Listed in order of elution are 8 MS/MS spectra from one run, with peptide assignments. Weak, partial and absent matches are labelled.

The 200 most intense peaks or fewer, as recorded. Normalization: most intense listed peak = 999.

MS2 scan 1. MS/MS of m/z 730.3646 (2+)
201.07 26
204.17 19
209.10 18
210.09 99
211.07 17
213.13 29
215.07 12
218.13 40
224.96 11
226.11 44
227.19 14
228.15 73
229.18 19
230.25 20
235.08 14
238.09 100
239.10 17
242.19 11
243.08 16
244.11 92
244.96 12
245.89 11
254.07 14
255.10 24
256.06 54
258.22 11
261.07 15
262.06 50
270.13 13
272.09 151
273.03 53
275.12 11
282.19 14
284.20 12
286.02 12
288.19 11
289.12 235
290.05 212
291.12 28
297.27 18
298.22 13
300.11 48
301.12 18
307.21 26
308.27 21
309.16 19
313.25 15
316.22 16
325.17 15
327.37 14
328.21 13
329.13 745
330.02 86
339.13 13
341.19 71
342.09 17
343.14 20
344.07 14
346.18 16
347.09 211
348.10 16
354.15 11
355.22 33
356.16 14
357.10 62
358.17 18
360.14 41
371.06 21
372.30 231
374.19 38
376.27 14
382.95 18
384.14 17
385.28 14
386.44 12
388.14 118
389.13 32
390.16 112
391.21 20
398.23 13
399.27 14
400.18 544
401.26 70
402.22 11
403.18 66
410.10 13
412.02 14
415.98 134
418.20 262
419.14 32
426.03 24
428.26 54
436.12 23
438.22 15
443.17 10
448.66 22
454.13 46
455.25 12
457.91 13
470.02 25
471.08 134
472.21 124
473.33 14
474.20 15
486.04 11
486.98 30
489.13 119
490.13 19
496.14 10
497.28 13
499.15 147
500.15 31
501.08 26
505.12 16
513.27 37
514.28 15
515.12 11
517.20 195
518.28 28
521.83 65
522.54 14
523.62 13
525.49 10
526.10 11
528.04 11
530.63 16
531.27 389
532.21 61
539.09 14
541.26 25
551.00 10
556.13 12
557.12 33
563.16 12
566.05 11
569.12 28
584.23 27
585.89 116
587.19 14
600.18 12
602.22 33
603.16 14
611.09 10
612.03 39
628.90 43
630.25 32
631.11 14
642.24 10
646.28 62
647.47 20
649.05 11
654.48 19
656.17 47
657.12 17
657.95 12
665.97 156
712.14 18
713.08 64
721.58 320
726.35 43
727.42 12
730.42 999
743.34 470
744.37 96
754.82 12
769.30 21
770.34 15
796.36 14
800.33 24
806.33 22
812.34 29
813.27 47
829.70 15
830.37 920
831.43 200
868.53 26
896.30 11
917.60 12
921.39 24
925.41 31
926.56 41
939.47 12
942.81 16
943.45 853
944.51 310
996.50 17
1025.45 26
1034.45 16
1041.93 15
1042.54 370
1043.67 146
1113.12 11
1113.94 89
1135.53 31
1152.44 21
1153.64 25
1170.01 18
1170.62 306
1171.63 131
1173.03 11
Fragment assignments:
m/z 403.18: y3
m/z 531.27: y4
m/z 646.28: y5
m/z 743.34: y6
m/z 372.30: y6 2+
m/z 830.37: y7
m/z 415.98: y7 2+
m/z 943.45: y8
m/z 1042.54: y9
m/z 1170.62: y11
m/z 665.97: y12 2+
m/z 347.09: b3
m/z 418.20: b4
m/z 517.20: b5
m/z 630.25: b6
m/z 726.35: y6-NH3
m/z 812.34: y7-H2O
m/z 329.13: b3-H2O
m/z 400.18: b4-H2O
m/z 499.15: b5-H2O
m/z 262.06: a2
m/z 390.16: a4
m/z 489.13: a5
m/z 602.22: a6
m/z 272.09: y2-H2O or b2-H2O
m/z 290.05: b2 or y2
m/z 585.89: y11 2+ or b11 2+
m/z 721.58: p-H2O 2+
m/z 401.26: b4-H2O M+1
m/z 419.14: b4 M+1
m/z 518.28: b5 M+1
m/z 532.21: y4 M+1
m/z 631.11: b6 M+1
m/z 647.47: y5 M+1
m/z 727.42: y6-NH3 M+1
m/z 744.37: y6 M+1
m/z 831.43: y7 M+1
m/z 944.51: y8 M+1
m/z 1043.67: y9 M+1
m/z 1171.63: y11 M+1
Candidates:
* EC(+57.02)GAVISPDKIDR | confident, 99%

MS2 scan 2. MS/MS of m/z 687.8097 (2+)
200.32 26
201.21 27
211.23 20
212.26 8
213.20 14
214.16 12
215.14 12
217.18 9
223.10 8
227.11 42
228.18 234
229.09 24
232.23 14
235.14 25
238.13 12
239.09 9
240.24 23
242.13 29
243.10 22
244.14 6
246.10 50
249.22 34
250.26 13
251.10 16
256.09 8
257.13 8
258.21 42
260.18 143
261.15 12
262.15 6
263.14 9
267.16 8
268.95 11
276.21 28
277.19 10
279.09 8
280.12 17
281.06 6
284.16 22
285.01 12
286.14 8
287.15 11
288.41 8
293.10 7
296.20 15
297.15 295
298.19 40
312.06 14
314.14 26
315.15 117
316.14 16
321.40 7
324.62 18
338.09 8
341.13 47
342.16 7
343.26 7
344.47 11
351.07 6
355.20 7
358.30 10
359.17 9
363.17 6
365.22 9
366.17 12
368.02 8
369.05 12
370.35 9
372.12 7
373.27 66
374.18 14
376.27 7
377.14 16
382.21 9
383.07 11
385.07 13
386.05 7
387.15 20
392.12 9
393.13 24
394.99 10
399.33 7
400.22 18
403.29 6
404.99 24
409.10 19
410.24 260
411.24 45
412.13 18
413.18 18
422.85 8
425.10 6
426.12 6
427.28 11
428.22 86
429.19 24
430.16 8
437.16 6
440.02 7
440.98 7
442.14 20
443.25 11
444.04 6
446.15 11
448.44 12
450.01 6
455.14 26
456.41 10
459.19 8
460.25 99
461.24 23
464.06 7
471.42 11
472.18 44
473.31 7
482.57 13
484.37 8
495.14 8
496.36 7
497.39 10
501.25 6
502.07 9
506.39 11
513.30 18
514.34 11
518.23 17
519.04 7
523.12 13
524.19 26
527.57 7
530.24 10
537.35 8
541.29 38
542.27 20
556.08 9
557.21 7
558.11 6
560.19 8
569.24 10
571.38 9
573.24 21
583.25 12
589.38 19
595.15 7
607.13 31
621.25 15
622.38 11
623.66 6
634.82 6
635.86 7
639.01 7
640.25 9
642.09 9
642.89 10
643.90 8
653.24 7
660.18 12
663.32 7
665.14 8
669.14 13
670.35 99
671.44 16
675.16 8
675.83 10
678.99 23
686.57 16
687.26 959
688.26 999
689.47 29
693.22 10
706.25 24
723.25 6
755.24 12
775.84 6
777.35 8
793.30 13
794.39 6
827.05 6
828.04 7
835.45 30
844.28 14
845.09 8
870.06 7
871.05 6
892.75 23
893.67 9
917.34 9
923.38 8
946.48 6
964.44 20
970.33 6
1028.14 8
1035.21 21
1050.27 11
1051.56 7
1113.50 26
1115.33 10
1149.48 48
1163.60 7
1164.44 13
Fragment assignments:
m/z 246.10: y2
m/z 393.13: y3
m/z 530.24: y4
m/z 260.18: b2
m/z 228.18: y2-H2O
m/z 242.13: b2-H2O
m/z 387.15: b4-NH3
Candidates:
* QMSGDYYHFVK | probable, 90%

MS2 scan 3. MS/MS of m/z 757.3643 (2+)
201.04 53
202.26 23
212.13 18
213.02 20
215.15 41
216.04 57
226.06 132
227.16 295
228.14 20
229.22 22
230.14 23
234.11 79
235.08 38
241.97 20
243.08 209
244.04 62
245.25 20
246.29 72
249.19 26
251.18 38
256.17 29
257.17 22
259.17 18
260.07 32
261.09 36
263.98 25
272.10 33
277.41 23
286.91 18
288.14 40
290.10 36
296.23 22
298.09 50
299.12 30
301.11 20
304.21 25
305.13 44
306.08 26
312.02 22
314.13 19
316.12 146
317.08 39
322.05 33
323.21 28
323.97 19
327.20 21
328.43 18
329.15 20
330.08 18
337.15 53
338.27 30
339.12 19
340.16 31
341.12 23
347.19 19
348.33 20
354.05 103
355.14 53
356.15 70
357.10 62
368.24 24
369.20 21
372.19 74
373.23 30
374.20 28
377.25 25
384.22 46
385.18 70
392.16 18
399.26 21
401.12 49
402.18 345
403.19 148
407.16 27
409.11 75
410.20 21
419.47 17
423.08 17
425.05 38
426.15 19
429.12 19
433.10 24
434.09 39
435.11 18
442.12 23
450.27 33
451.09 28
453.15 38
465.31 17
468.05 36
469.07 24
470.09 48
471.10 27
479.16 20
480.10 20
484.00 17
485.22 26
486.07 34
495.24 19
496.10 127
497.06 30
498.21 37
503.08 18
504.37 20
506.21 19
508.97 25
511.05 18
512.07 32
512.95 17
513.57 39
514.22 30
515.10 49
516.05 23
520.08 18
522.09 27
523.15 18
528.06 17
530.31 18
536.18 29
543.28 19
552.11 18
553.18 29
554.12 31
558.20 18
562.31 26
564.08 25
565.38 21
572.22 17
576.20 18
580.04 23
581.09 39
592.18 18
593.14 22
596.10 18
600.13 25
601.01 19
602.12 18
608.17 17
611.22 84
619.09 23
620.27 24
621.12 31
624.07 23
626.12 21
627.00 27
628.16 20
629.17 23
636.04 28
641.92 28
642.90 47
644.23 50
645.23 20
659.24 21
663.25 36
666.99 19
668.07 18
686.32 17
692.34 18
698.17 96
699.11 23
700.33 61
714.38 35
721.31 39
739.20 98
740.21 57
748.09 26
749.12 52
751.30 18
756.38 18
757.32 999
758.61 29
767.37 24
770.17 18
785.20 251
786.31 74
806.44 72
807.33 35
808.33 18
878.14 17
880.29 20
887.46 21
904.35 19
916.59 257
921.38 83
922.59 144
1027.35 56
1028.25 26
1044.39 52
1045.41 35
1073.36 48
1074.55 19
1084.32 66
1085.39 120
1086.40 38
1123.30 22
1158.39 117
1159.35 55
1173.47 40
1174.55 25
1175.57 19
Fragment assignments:
m/z 246.29: y2
m/z 409.11: y3
m/z 496.10: y4
m/z 611.22: y5
m/z 698.17: y6
m/z 785.20: y7
m/z 916.59: y8
m/z 1044.39: y9
m/z 1158.39: y10
m/z 227.16: b2
m/z 356.15: b3
m/z 470.09: b4
m/z 453.15: b4-NH3
m/z 581.09: b5-NH3
m/z 410.20: y3 M+1
m/z 497.06: y4 M+1
m/z 699.11: y6 M+1
m/z 786.31: y7 M+1
m/z 1045.41: y9 M+1
m/z 1159.35: y10 M+1
Candidates:
* LLENQMSSDSYVK | confident, 99%

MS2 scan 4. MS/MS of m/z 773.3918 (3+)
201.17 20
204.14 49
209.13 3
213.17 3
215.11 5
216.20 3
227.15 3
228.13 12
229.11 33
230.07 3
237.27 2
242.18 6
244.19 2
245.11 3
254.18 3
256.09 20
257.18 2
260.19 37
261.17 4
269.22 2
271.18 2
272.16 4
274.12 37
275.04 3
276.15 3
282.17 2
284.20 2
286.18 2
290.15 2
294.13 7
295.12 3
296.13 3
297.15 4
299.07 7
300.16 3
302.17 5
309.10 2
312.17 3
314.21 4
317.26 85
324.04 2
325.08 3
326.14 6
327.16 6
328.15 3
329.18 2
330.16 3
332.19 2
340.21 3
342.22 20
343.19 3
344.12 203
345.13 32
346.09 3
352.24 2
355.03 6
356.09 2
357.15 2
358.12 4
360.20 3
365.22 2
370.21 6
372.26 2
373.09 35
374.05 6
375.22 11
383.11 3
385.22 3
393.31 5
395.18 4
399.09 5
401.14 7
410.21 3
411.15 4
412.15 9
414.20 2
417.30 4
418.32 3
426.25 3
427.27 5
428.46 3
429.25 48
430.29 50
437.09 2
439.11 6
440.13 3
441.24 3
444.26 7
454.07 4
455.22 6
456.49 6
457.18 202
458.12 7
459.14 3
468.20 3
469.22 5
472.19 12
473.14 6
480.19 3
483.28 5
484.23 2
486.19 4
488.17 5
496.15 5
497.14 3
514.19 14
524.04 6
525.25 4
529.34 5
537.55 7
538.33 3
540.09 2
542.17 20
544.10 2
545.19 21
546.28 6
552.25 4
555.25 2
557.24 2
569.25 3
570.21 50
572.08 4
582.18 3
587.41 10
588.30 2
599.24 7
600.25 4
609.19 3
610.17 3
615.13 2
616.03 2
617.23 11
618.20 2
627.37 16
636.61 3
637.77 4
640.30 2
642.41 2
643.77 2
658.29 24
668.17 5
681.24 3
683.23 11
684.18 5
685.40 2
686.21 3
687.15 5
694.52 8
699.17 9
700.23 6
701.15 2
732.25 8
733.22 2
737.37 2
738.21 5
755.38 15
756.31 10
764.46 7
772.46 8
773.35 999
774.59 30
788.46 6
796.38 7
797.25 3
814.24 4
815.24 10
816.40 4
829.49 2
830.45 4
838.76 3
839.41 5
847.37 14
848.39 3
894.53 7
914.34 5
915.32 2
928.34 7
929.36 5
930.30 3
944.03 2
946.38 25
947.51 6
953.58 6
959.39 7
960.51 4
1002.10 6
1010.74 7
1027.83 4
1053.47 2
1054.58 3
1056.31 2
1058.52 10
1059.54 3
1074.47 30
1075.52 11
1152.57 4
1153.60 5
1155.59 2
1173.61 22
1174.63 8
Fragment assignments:
m/z 417.30: y3
m/z 274.12: y4 2+
m/z 342.22: y5 2+
m/z 796.38: y6
m/z 1173.61: y9
m/z 299.07: b3
m/z 457.18: b9-H2O 2+ or y11-H2O 3+
m/z 797.25: y6 M+1
m/z 1174.63: y9 M+1
Candidates:
* ANINTQTGMITDVYLHENRK | probable, 90%

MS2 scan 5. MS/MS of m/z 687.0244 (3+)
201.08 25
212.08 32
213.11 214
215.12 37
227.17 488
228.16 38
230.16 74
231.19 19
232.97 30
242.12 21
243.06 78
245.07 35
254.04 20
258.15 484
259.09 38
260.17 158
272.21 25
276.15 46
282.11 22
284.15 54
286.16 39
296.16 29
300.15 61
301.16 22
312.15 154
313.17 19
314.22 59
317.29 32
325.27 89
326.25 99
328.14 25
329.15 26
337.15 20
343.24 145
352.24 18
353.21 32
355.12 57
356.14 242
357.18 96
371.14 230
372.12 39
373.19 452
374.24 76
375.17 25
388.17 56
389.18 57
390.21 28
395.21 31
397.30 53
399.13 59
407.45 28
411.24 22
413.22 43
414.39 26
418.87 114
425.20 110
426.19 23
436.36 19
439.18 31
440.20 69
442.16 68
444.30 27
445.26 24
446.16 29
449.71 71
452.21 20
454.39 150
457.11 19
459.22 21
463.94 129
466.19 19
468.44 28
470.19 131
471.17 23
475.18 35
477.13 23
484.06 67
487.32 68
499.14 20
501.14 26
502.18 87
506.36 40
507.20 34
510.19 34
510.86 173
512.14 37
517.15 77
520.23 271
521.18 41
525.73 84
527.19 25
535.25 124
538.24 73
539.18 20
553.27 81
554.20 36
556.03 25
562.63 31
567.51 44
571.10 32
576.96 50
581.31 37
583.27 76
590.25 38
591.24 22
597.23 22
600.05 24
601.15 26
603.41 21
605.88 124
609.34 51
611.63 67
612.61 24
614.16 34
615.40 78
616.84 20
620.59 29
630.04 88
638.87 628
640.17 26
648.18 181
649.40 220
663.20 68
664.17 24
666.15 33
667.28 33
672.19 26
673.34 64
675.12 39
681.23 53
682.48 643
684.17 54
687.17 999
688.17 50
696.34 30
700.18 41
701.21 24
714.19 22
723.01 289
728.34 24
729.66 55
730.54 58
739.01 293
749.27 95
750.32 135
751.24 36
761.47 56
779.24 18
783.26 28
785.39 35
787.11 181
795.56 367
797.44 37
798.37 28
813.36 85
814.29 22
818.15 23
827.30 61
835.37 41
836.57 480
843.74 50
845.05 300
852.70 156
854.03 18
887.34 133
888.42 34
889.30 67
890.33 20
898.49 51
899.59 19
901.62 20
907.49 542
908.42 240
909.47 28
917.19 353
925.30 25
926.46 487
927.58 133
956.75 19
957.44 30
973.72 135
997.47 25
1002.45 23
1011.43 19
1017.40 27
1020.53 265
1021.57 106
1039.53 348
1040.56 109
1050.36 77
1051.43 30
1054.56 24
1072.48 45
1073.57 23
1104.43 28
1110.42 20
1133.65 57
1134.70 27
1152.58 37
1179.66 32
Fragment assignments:
m/z 260.17: y2
m/z 388.17: y4
m/z 663.20: y7
m/z 750.32: y8
m/z 887.34: y9
m/z 1050.36: y10
m/z 525.73: y10 2+
m/z 638.87: y12 2+
m/z 682.48: y13 2+
m/z 739.01: y14 2+
m/z 795.56: y15 2+
m/z 845.05: y16 2+
m/z 258.15: b3
m/z 371.14: b4
m/z 470.19: b5
m/z 583.27: b6
m/z 696.34: b7
m/z 836.57: b16 2+
m/z 314.22: y3-NH3
m/z 230.16: a3
m/z 681.23: p-H2O 3+
m/z 372.12: b4 M+1
m/z 471.17: b5 M+1
m/z 664.17: y7 M+1
m/z 751.24: y8 M+1
m/z 888.42: y9 M+1
m/z 1051.43: y10 M+1
Candidates:
* ADAIVLLSPEYHSGMSGALK | likely, 70%
* ADAIVLISPEYHSGMSGALK | unlikely, 30%
Leucine and isoleucine cannot be told apart here.

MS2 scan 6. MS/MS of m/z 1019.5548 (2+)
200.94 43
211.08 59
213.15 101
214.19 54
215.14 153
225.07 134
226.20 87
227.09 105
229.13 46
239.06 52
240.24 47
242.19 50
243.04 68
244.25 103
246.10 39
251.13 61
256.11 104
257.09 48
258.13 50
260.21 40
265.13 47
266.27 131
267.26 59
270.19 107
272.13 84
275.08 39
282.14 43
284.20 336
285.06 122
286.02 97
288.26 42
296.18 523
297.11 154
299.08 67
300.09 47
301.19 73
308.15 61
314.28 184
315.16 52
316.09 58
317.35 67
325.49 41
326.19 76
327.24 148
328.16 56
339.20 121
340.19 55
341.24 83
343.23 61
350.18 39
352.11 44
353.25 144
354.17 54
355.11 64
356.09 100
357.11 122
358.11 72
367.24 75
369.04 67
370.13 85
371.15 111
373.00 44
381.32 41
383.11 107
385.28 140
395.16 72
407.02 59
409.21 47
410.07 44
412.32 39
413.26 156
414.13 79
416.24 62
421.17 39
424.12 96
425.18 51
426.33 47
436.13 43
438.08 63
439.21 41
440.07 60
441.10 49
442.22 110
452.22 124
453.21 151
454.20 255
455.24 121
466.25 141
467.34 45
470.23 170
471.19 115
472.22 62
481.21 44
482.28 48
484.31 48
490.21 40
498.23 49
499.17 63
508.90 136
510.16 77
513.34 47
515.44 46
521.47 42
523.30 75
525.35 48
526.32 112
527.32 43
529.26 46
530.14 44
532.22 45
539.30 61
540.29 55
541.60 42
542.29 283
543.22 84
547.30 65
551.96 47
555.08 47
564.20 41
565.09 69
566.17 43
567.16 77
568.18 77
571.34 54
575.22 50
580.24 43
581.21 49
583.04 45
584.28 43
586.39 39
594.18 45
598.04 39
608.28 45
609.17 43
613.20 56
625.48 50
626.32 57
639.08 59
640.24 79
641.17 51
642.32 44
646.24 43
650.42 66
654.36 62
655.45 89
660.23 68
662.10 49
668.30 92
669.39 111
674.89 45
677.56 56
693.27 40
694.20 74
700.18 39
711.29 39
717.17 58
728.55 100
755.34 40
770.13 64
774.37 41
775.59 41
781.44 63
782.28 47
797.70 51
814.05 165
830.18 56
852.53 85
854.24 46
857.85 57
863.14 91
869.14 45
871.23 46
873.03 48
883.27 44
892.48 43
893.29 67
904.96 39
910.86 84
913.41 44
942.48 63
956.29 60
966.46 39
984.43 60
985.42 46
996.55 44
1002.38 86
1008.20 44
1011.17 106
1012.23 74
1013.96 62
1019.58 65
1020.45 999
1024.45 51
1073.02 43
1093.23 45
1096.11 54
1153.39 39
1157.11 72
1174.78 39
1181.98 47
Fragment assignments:
m/z 284.20: y2
m/z 454.20: y4
m/z 781.44: y7
m/z 215.14: b2
m/z 314.28: b3
m/z 413.26: b4
m/z 470.23: b5
m/z 711.29: b8
m/z 296.18: b3-H2O
m/z 996.55: b11-H2O
m/z 385.28: a4
Candidates:
* ITVVGLGAGDMDQLTIGIHK | confident, 99%

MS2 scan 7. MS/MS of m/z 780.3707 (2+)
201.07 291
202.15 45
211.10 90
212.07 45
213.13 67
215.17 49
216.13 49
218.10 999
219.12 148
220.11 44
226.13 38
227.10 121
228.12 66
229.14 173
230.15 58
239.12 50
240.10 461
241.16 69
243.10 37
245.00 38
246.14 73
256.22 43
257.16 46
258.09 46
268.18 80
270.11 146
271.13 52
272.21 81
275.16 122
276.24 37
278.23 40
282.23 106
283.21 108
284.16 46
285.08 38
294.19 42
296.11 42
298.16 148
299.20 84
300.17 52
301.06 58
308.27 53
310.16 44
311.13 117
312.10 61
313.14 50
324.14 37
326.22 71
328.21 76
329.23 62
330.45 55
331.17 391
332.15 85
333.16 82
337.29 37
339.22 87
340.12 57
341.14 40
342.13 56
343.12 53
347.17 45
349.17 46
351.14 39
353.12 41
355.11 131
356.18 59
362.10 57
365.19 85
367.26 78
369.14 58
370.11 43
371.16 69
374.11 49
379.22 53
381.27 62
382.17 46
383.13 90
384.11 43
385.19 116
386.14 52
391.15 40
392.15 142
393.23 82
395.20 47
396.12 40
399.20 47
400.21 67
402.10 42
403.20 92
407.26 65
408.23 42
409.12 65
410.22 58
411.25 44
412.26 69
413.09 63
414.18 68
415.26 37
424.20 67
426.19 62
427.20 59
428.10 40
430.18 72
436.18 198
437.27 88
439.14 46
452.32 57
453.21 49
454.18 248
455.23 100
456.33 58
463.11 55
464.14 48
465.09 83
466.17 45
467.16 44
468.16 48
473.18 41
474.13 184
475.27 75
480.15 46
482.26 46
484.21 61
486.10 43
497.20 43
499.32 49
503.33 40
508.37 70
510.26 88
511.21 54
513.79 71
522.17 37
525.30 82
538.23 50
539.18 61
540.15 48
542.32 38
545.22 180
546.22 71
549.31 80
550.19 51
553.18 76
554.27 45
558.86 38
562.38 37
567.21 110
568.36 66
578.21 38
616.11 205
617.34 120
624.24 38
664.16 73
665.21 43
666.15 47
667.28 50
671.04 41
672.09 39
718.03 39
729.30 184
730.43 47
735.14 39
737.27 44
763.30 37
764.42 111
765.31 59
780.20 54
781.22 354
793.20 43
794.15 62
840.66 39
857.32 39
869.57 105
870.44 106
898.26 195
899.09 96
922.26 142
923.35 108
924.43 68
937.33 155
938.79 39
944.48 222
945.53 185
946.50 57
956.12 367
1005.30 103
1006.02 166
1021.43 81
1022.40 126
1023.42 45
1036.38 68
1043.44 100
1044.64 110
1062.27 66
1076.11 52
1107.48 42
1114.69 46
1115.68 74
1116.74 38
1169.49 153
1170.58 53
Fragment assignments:
m/z 349.17: y3
m/z 436.18: y4
m/z 549.31: y5
m/z 922.26: y8
m/z 1021.43: y9
m/z 229.14: b2
m/z 392.15: b3
m/z 539.18: b4
m/z 331.17: y3-H2O
m/z 211.10: b2-H2O
m/z 374.11: b3-H2O
m/z 201.07: a2
Candidates:
* DLYFVEEDISAMK | probable, 90%

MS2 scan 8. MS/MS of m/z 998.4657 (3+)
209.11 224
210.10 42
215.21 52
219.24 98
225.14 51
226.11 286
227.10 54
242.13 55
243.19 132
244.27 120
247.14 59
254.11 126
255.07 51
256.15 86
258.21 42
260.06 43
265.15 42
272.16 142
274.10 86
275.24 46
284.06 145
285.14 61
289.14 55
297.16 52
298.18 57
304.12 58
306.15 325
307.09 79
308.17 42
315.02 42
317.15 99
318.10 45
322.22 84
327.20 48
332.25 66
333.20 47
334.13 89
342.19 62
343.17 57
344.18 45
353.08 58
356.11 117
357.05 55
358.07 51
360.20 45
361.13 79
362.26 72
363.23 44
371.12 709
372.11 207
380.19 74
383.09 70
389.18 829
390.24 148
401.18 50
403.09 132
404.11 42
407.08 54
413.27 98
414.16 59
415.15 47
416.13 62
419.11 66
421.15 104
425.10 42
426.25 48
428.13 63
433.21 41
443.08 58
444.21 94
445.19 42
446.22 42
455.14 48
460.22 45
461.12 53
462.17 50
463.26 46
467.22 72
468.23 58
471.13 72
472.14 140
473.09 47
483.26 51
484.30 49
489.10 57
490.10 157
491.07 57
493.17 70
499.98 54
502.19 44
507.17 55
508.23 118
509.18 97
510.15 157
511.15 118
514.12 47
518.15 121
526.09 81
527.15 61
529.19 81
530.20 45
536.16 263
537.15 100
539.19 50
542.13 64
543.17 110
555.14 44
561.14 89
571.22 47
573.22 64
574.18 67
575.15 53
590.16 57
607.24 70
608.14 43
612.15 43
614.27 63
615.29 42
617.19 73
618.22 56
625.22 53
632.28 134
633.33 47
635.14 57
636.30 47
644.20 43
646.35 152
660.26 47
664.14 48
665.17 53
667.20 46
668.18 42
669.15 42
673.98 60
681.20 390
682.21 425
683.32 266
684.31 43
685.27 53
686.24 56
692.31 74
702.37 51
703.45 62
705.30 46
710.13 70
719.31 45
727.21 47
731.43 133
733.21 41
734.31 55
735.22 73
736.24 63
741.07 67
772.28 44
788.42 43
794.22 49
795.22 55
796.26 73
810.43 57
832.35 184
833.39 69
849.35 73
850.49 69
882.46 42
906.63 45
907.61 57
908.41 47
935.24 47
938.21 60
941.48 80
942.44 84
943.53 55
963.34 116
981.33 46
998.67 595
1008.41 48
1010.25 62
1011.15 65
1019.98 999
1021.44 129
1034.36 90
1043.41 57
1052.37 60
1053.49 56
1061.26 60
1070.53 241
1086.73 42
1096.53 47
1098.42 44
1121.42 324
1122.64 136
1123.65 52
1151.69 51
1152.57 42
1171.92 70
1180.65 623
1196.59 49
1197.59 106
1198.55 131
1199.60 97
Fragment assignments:
m/z 332.25: y3
m/z 403.09: y4
m/z 646.35: y6
m/z 832.35: y8
m/z 963.34: y9
m/z 1121.42: y11
m/z 1019.98: y19 2+
m/z 389.18: b3
m/z 536.16: b4
m/z 635.14: b5
m/z 692.31: b6
m/z 371.12: b3-H2O
m/z 518.15: b4-H2O
m/z 372.11: b3-H2O M+1
m/z 390.24: b3 M+1
m/z 404.11: y4 M+1
m/z 537.15: b4 M+1
m/z 833.39: y8 M+1
Candidates:
* DSWFVGYTPQYTAAVWTGMGENEAGKK | probable, 90%

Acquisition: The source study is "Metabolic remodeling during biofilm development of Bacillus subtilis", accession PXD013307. Sample species: Bacillus subtilis subsp. subtilis NCIB 3610 = ATCC 6051 = DSM 10. Recorded for this sample: strain: NCIB 3610; material: pellicle biofilm cells; time: 32 h. Proteins were cut into peptides with trypsin. Fragmentation was carried out by HCD. Expect fragment mass errors of up to 0.5 m/z.